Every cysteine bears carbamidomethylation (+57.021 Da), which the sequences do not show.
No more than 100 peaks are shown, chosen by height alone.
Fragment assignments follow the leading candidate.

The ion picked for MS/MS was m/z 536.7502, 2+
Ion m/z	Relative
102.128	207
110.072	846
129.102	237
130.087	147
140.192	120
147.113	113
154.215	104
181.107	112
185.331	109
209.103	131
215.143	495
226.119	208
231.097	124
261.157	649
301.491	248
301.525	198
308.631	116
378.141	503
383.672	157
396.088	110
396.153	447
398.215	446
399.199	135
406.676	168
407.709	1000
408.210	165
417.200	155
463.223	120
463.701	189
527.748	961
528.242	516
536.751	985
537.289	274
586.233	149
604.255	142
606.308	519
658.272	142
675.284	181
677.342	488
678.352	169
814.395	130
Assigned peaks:
immonium H 110.07
y1-H2O 129.10
y1-NH3 130.09
y1 147.11
int(HA) 209.10
a2 231.10
y2 261.16
b3-H2O 378.14
b3 396.15
y3 398.22
y7-NH3++ 399.20
b7++ 406.68
y7++ 407.71
y7++ 13C 408.21
int(HAHA) 417.20
y8-H2O++ 463.22
b8++ 463.70
parent-H2O++ 527.75
parent-NH3++ 528.24
parent++ 536.75
b5-H2O 586.23
b5 604.26
y5 606.31
b6 675.28
y6 677.34
y7 814.40
Leading candidate: EEHAHAHNK (confidence 99%)
Mods: none | Formula: C44H65N17O15 | Monoisotopic mass: 1071.4846 Da | Precursor error: +1.2 ppm | Species: Gallus gallus

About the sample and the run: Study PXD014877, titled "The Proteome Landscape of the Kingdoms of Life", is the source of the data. Conditions of this sample: organism: Gallus gallus; fraction: high-pH fraction 7. The digest was prepared with trypsin. Acquisition details: instrument Q Exactive, fragmentation HCD.